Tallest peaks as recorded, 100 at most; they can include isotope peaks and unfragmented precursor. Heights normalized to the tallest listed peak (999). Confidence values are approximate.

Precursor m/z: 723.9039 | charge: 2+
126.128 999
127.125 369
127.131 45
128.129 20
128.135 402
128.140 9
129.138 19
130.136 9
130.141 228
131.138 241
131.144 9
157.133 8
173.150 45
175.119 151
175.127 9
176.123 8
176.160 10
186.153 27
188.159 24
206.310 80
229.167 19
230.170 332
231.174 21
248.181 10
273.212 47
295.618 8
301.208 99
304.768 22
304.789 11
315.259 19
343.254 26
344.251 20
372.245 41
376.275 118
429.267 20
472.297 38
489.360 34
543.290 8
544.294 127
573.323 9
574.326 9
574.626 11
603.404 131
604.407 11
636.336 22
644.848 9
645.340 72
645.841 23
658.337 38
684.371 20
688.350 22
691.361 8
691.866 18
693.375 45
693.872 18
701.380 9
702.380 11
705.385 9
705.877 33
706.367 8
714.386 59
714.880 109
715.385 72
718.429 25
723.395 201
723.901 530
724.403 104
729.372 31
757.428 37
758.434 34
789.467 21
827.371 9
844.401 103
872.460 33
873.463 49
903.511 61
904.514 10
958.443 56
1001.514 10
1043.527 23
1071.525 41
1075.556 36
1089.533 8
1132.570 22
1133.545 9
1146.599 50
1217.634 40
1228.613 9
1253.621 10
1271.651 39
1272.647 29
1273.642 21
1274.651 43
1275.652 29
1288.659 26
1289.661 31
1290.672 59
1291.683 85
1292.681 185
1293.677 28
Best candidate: (tmt)-AAGDNADNLK(tmt) (0.99)
Mods: a TMT 6/10/11-plex tag on the N-terminus and a TMT 6/10/11-plex tag on K10
Chemical formula: C55[13C]8H105N15[15N]2O21
Calculated monoisotopic mass: 1445.7880 Da
Error: +3.6 ppm
Backbone bonds with an ion: 9 of 9
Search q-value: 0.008
Identified fragments: 376.275 [y1+ +K(tmt)], 489.360 [y2+ +L], 603.404 [y3+ +N], 718.429 [y4+ +D], 789.467 [y5+ +A], 903.511 [y6+ +N], 1075.556 [y8+ +GD], 1146.599 [y9+ +A], 301.208 [b1+ +(tmt)-A], 372.245 [b2+ +A], 429.267 [b3+ +G], 544.294 [b4+ +D], 658.337 [b5+ +N], 729.372 [b6+ +A], 844.401 [b7+ +D], 958.443 [b8+ +N], 1071.525 [b9+ +L], 1001.514 [y7-NH3+], 827.371 [b7-NH3+], 273.212 [a1+], 344.251 [a2+], 701.380 [a6+], 1043.527 [a9+], 723.901 [precursor++], 230.170 [intact tag], 126.128 [tag reporter], 127.125 [tag reporter], 127.131 [tag reporter], 128.129 [tag reporter], 128.135 [tag reporter], 128.140 [tag reporter], 129.138 [tag reporter], 130.136 [tag reporter], 130.141 [tag reporter], 131.138 [tag reporter], 131.144 [tag reporter], 231.174 [intact tag 13C], 604.407 [y3+ 13C], 724.403 [precursor++ 13C], 904.514 [y6+ 13C]

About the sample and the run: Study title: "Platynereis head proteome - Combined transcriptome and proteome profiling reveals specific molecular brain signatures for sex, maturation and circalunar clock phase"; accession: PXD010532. This one is from Platynereis dumerilii. Digestion was done with trypsin. Measured on Q Exactive (HCD).